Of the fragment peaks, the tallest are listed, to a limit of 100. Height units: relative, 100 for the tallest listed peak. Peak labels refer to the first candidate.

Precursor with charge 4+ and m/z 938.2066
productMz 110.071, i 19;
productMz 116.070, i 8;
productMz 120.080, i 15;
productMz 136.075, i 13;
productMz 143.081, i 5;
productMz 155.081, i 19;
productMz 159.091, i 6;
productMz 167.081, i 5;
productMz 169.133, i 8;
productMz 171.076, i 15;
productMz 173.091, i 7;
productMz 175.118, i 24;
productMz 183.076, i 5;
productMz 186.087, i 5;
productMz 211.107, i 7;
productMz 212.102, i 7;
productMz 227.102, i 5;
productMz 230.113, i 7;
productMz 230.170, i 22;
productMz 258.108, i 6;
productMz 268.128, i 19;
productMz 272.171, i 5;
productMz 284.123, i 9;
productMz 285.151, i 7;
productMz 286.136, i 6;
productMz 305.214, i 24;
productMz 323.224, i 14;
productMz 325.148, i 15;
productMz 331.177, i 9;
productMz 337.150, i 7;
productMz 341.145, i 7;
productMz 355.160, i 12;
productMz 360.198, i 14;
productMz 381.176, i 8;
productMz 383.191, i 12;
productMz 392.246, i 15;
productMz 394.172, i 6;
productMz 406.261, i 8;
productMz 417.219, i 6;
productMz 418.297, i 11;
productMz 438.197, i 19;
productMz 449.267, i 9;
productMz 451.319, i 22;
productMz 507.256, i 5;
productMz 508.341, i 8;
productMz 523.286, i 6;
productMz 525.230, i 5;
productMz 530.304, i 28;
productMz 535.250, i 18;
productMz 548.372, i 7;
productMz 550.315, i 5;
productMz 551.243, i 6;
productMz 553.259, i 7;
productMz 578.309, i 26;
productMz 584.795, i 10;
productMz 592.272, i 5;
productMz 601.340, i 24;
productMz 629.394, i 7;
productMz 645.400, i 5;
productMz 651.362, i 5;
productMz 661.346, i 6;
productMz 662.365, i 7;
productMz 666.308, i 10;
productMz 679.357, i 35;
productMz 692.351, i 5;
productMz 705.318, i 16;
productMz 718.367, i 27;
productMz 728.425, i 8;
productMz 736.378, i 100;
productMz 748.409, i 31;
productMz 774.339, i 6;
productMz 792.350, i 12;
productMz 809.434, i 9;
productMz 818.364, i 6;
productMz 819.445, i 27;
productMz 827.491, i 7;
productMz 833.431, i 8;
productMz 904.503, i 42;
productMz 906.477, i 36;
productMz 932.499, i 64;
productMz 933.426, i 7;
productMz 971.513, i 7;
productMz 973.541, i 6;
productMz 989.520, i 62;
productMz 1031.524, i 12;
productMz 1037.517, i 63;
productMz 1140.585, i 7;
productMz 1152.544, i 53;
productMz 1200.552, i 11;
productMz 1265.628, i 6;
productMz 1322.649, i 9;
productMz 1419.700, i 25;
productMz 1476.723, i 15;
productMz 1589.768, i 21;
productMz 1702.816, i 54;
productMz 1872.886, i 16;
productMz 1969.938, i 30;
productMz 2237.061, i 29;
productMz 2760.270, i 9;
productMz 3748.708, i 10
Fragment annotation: {"y1 +R": 175.118, "y3 +GQ": 360.198, "y5 +GL": 530.304, "y6 +A": 601.340, "y7 +F": 748.409, "y8 +A": 819.445, "y9 +S": 906.477, "y10 +M": 1037.517, "y11 +D": 1152.544, "y12 +I": 1265.628, "y13 +G": 1322.649, "y14 +P": 1419.700, "y15 +G": 1476.723, "y16 +P(ox)": 1589.768, "y17 +P(ox)": 1702.816, "y19 +P(ox)G": 1872.886, "y20 +P": 1969.938, "y23 +P(ox)PG": 2237.061, "b1 +(tmtpro)-S": 392.246, "b2 +G": 449.267, "b3 +E": 578.309, "b4 +T": 679.357, "b5 +G": 736.378, "b6 +P": 833.431, "b7 +V": 932.499, "b8 +G": 989.520, "b4-H2O": 661.346, "b5-H2O": 718.367, "b8-H2O": 971.513, "a3": 550.315, "a4": 651.362, "a7": 904.503, "internal P(ox)G-CO": 143.081, "internal GP": 155.081, "internal P(ox)G": 171.076, "internal GQ": 186.087, "internal PP(ox)": 211.107, "internal GPG": 212.102, "internal P(ox)P(ox)": 227.102, "internal P(ox)GS": 258.108, "internal GPP(ox)": 268.128, "internal P(ox)GP(ox)": 284.123, "internal GPP(ox)G": 325.148, "internal GP(ox)P(ox)G": 341.145, "internal PP(ox)GS": 355.160, "internal P(ox)GP(ox)P": 381.176, "internal PGID": 383.191, "internal P(ox)GP(ox)PG": 438.197, "internal PP(ox)GSP(ox)G": 525.230, "internal P(ox)GP(ox)PGP": 535.250, "internal PP(ox)GP(ox)P(ox)G": 551.243, "internal P(ox)GPGID": 553.259, "imm(F)": 120.080, "tag ion": 305.214}
Call: (tmtpro)-SGETGPVGPP(ox)GSP(ox)GP(ox)PGPP(ox)GP(ox)P(ox)GPGIDMSAFAGLGQR, probability 0.20; or (tmtpro)-SGETGPVGP(ox)PGSP(ox)GPP(ox)GPP(ox)GP(ox)P(ox)GPGIDMSAFAGLGQR, probability 0.20; or (tmtpro)-SGETGPVGP(ox)P(ox)GSP(ox)GPPGPP(ox)GP(ox)P(ox)GPGIDMSAFAGLGQR, probability 0.15; or (tmtpro)-SGETGPVGPPGSP(ox)GP(ox)P(ox)GPP(ox)GP(ox)P(ox)GPGIDMSAFAGLGQR, probability 0.10

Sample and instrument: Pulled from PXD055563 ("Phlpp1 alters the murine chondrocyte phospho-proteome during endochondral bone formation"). The sample material stems from Mus musculus. enzyme=trypsin. Acquisition instrument: Orbitrap Fusion Lumos.